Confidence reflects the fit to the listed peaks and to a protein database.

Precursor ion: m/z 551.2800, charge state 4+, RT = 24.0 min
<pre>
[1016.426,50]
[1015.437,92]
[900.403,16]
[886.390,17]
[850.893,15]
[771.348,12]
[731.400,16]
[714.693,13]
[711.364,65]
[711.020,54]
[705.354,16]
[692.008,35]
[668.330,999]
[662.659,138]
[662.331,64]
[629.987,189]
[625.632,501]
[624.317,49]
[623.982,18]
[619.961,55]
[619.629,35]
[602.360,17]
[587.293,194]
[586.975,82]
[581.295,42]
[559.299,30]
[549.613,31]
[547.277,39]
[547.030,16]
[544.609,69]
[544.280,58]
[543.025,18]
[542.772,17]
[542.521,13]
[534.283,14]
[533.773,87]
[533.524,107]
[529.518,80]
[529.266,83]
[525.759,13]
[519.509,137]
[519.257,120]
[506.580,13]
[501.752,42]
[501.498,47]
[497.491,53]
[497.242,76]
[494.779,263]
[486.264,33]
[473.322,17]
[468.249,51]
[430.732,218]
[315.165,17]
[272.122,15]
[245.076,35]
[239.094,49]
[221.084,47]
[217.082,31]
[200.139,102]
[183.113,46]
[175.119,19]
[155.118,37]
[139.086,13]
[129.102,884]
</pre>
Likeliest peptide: KAKDELNEREETREEAVR
Assignment confidence: almost certain
Modified residues: none
Elemental formula: C89H152N30O35
Error: -5.8 ppm
Backbone bonds with an ion: 8 of 17
Protein's organism: Homo sapiens
Neutral mass: 2201.091 Da
Order not fixed by the main ion series: N7-E11, T12-V17
Identified fragments: 668.33 = y16^3, 625.63 = y15^3, 430.73 = y7^2, 587.29 = y14^3, 519.51 = y17^4+i, 519.26 = y17^4, 200.14 = b2, 544.28 = y13^3, 501.50 = y16^4, 183.11 = b2-NH3, 501.75 = y16^4+i, 547.28 = precursor-NH3^4+i, 692.01 = y17^3, 175.12 = y1, 315.17 = internal AKD, 547.03 = precursor-NH3^4, 506.58 = y12^3

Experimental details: Taxon: Homo sapiens. The technique used to fragment the peptides was HCD.